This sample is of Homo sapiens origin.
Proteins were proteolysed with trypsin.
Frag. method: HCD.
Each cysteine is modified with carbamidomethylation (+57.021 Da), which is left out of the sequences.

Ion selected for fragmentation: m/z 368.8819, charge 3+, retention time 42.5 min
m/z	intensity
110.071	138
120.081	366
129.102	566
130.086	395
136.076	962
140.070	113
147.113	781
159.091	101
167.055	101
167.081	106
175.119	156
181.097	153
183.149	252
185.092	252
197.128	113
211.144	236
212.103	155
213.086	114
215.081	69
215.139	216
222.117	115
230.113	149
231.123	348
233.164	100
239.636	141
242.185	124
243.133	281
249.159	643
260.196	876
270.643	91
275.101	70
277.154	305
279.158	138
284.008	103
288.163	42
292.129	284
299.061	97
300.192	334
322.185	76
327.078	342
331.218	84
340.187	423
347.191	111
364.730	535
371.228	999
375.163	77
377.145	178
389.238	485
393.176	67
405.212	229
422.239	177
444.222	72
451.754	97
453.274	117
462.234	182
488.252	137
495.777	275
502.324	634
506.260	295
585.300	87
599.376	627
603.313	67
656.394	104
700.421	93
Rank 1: LYQTPLELK [99%]
Molecular formula: C52H85N11O15; Cleavages seen: 7 of 8; Protein's organism: Homo sapiens
Peak annotations: 147.113 is y1 | 260.196 is y2 | 389.238 is y3 | 502.324 is y4 | 599.376 is y5 | 300.192 is y5(2+) | 700.421 is y6 | 277.154 is b2 | 405.212 is b3 | 506.260 is b4 | 603.313 is b5 | 129.102 is y1-18 | 130.086 is y1-17 | 242.185 is y2-18 | 371.228 is y3-18 | 488.252 is b4-18 | 585.300 is b5-18 | 249.159 is a2 | 183.149 is internal PL-28 | 211.144 is internal PL | 212.103 is internal QT-18 | 215.139 is internal LE-28 | 230.113 is internal QT | 243.133 is internal LE | 292.129 is internal YQ | 340.187 is internal PLE | 375.163 is internal YQT-18 | 393.176 is internal YQT | 453.274 is internal PLEL | 136.076 is imm Y